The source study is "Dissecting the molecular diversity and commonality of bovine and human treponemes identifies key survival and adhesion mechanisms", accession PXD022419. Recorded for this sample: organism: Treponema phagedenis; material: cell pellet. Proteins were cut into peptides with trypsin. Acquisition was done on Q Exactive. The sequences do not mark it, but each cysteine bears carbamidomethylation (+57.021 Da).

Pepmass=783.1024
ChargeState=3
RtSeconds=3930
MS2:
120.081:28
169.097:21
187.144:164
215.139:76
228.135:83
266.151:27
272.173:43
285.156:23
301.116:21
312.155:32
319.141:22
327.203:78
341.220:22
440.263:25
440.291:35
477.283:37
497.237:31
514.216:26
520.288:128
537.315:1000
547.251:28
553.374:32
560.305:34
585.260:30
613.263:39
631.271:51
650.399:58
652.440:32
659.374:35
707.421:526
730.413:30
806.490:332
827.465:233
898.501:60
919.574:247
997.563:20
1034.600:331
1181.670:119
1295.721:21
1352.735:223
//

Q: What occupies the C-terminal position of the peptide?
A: Lysine (K).

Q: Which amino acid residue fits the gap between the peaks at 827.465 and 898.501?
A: The residue mass of alanine (A) is 71.037, which matches the gap of 71.036.

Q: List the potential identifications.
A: VQVLIVNPVDSDAVAPAVNDAIK
Posterior probability: 99%
Other candidates: none found

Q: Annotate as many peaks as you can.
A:
827.465 → y8
228.135 → b2
327.203 → b3
898.501 → y9
659.374 → y6
440.291 → b4
560.305 → y5
652.440 → b6
553.374 → b5
730.413 → y7
997.563 → y10
Apparently also in the isolation window: TLGNFDLVGIPPAPR (2+, m/z 783.94): b2 215.139, y2 272.173, y4 440.263, y5 537.315, y6 650.399, y7 707.421, y8 806.490, y9 919.574, y10 1034.600, y11 1181.670, y12 1295.721, y13 1352.735